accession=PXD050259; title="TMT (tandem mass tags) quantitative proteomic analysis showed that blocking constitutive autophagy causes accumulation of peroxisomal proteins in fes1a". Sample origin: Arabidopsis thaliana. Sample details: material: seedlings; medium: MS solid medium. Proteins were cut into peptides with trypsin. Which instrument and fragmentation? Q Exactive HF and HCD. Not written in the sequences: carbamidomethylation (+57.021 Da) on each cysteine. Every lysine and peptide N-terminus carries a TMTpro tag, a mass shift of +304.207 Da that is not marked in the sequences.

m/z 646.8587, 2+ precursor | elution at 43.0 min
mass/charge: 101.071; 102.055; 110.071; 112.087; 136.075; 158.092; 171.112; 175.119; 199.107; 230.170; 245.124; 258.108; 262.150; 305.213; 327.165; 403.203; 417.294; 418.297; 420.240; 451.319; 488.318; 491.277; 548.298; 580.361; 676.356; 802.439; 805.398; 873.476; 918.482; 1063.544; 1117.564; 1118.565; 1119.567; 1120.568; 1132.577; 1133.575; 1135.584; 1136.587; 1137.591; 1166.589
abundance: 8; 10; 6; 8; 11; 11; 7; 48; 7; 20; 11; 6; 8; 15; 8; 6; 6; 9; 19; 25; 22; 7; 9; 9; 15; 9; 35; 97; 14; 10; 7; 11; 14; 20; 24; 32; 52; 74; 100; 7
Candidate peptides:
* DAGQELLSR, near certain
Molecular formula: C48[13C]7H94N14[15N]2O19 | Calculated monoisotopic mass: 1291.7057 Da | Error: -2.2 ppm | Matched intensity: 42% | Backbone bonds with an ion: 8 of 8 | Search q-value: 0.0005 | Residues the ladder does not order: none
What each peak is: y_1+ +R (175.119) | y_2+ +S (262.150) | y_4+ +LL (488.318) | y_7+ +GQE (802.439) | y_8+ +A (873.476) | b_1+ +D (420.240) | b_2+ +A (491.277) | b_3+ +G (548.298) | b_4+ +Q (676.356) | b_5+ +E (805.398) | b_6+ +L (918.482) | y_1-NH3+ (158.092) | y_2-NH3+ (245.124) | Imm-Q (101.071) | Imm-E (102.055) | Imm-R-NH3 (112.087) | intact tag (305.213)